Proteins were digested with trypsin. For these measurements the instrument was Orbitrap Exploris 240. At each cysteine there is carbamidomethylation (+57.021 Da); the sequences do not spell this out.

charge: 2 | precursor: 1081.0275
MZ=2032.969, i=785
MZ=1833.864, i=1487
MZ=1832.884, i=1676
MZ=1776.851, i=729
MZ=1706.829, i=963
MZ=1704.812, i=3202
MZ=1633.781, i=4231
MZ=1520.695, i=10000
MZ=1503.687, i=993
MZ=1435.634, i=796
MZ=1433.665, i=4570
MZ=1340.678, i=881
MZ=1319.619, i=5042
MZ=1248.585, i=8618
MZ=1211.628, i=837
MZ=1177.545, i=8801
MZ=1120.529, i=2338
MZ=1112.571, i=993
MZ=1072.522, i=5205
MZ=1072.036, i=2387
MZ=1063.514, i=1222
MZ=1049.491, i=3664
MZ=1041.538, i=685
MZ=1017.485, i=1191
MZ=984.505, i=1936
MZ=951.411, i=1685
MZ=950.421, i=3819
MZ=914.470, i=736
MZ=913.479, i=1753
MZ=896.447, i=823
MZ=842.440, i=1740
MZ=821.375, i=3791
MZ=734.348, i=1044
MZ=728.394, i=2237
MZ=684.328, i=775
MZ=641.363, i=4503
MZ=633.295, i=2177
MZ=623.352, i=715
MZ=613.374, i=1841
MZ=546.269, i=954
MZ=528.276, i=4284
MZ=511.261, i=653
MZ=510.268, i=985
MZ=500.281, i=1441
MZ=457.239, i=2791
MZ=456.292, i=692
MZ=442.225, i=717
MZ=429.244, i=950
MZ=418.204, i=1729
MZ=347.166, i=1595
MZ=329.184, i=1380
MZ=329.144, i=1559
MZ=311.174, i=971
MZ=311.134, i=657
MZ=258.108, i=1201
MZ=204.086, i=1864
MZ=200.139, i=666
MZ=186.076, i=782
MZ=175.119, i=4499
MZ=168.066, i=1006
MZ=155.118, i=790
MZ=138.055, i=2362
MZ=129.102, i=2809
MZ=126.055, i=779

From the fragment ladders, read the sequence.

With a charge of 2+, the precursor at m/z 1081.0275 amounts to 2160.040 Da as a neutral molecule.

y ladder, read from the C-terminal end, beginning with water plus a proton (19.018):
y1 175.119: +156.101 = R
y3 347.166: +172.047 = maybe D + G; order not shown
y4 418.204: +71.038 = A
y5 546.269: +128.065 = Q
y6 633.295: +87.026 = S
y7 734.348: +101.053 = T
y8 821.375: +87.027 = S
y9 950.421: +129.046 = E
y10 1049.491: +99.070 = V
y11 1120.529: +71.038 = A
y12 1177.545: +57.016 = G
y13 1248.585: +71.040 = A
y14 1319.619: +71.034 = A
y15 1433.665: +114.046 = N
y16 1520.695: +87.030 = S
y17 1633.781: +113.086 = L/I
y18 1704.812: +71.031 = A
y? 1832.884: +128.072 = maybe Q, or A + G; order not shown
y? 2032.969: +200.085 = maybe A + E; order not shown
Remainder from the last y ion to MH+: 128.08 = K

b ions in order from the N-terminus, measured from a proton (1.007):
b2 200.139: +199.132 = maybe A + K; order not shown
b3 329.184: +129.045 = E
b? 457.239: +128.055 = maybe Q, or A + G; order not shown
b? 528.276: +71.037 = A
b? 641.363: +113.087 = L/I
b? 728.394: +87.031 = S
b? 842.440: +114.046 = N
b? 913.479: +71.039 = A
b? 984.505: +71.026 = A
b? 1041.538: +57.033 = G
b? 1112.571: +71.033 = A
b? 1211.628: +99.057 = V
b? 1340.678: +129.050 = E

Between the cleavages of b 200.139 and y 2032.969, by the precursor mass: 71.05 = A

The steps fix KAE<128.055>ALSNAAGAVESTSQA<172.047>R, where a mass stands for residues that they leave open. L is written for L/I.

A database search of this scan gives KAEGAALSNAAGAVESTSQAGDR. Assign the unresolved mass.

128.055 Da is GA, whose residues add up to 128.059.
172.047 Da is GD, whose residues add up to 172.048.
Whole peptide: calculated 2160.041 Da, measured 2160.040.

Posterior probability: 99%
Ions assigned: {"y1": 175.119, "b2": 200.139, "AEG internal": 258.108, "b3-H2O": 311.174, "AEGA internal": 329.144, "b3": 329.184, "y3": 347.166, "y4": 418.204, "a5": 429.244, "b5": 457.239, "a6": 500.281, "b6-H2O": 510.268, "b6-NH3": 511.261, "b6": 528.276, "y5": 546.269, "b7-H2O": 623.352, "y6": 633.295, "b7": 641.363, "b8": 728.394, "y7": 734.348, "y8": 821.375, "b9": 842.440, "b10-NH3": 896.447, "b10": 913.479, "y9": 950.421, "b11": 984.505, "b12": 1041.538, "y10": 1049.491, "parent-H2O++": 1072.036, "parent-NH3++": 1072.522, "b13": 1112.571, "y11": 1120.529, "y12": 1177.545, "b14": 1211.628, "y13": 1248.585, "y14": 1319.619, "b15": 1340.678, "y15": 1433.665, "y16-NH3": 1503.687, "y16": 1520.695, "y17": 1633.781, "y18": 1704.812, "y20": 1832.884, "y22": 2032.969}